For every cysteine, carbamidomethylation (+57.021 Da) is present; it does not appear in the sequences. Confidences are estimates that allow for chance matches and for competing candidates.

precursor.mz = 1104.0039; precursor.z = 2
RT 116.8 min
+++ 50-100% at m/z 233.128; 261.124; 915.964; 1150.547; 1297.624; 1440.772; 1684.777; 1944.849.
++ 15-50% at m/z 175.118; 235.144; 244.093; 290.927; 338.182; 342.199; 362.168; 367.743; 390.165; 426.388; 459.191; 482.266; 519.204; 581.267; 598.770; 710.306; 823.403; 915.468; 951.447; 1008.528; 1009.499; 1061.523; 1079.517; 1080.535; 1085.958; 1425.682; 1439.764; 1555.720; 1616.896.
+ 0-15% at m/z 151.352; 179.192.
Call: YVPYEEQFAQQIENEYR isolated at M+1
Confidence: 50%
Other candidates: YVPYEEQ(+0.98)FAQQIENEYR 20%
Assigned peaks, taking the likeliest candidate: [(175.118, "y1"), (235.144, "a2"), (338.182, "y2"), (390.165, "internal PYE"), (519.204, "internal PYEE"), (581.267, "y4"), (710.306, "y5"), (823.403, "y6"), (951.447, "y7"), (1079.517, "y8"), (1150.547, "y9"), (1297.624, "y10"), (1425.682, "y11")]

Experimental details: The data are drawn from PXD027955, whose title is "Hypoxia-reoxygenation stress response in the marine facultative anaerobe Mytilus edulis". The sample was taken from Mytilus edulis. Sample details: material: digestive gland mitochondria; extract: phosphoprotein enrichment; treatment: hypoxia-reoxygenation (10 min anoxia, 15 min reoxygenation). Enzyme used for proteolysis: trypsin. The peptides were measured on Q Exactive.